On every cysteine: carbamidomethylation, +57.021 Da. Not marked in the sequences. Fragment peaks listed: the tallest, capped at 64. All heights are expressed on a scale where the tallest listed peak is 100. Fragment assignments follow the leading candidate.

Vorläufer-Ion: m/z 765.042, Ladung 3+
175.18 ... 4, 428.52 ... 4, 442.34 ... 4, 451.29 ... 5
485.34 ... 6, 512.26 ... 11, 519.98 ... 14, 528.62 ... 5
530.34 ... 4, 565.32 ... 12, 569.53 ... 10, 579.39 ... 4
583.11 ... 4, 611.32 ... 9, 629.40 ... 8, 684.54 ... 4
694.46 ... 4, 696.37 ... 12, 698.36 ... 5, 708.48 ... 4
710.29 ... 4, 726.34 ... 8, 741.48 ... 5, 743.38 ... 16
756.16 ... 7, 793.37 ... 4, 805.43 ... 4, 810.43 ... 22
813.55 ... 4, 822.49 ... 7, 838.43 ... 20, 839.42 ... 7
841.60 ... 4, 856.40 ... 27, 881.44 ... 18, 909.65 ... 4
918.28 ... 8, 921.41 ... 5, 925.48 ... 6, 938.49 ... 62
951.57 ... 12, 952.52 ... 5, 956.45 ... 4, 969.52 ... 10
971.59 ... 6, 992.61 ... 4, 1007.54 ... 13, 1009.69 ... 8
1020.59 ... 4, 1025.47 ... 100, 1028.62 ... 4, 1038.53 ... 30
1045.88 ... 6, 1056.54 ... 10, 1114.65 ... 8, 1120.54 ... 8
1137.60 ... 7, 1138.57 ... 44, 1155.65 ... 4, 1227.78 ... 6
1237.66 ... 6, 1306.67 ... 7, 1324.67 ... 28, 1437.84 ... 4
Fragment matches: nothing assigned
Rank 1: unidentified

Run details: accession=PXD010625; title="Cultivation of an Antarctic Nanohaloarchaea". Sample conditions: run type: fraction series; organism: Candidatus Nanohaloarchaeum antarcticus with Halorubrum lacusprofundi (enrichment co-culture); material: cells (whole cell protein extract); extract: SDS-PAGE gel slice, in-gel trypsin digest; fraction: gel slice 52-95 kDa. Protein cleavage by trypsin. MS/MS acquired on Orbitrap Fusion Lumos. The fragment scans are low resolution (about ±0.5 m/z).